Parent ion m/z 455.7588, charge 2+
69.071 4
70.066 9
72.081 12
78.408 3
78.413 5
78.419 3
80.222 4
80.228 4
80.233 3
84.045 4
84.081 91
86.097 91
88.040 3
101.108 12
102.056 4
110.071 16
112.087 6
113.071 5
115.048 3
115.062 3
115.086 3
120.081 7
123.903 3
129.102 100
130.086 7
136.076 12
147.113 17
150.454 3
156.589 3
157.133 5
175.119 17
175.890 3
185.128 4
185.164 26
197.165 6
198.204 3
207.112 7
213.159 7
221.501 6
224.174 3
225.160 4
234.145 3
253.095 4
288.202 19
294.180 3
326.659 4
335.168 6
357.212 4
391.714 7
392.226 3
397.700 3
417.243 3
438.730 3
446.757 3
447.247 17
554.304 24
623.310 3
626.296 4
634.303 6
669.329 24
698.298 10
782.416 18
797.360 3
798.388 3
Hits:
- KLDHEIR (99%)
PTMs: none
Elemental formula: C39H67N13O12
Mass error: -0.2 ppm
Explained intensity: 54%
Bonds covered: 6 of 6
From protein: Rhotekin (RTKN, Q9BST9)
Species: Homo sapiens
Residues the ladder does not order: none
Annotation: 84.045 is immonium E-H2O; 84.081 is immonium K-NH3; 86.097 is immonium L/I; 88.040 is immonium D; 101.108 is a1; 102.056 is immonium E; 110.071 is immonium H; 112.087 is immonium R-NH3; 175.119 is y1; 224.174 is b2-H2O; 225.160 is b2-NH3; 288.202 is y2; 326.659 is y5-NH3^2+; 335.168 is y5^2+; 357.212 is b3; 391.714 is y6^2+; 417.243 is y3; 446.757 is prec-H2O^2+; 447.247 is prec-NH3^2+; 554.304 is y4; 623.310 is b5; 669.329 is y5; 782.416 is y6

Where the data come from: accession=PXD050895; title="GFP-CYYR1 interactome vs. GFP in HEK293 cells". The sample comes from Homo sapiens. The sample: strain: HEK293; material: cell lysate; extract: GFP-Trap affinity pull-down. The peptides result from digestion with trypsin. MS instrument: Q Exactive HF-X | fragmentation: HCD.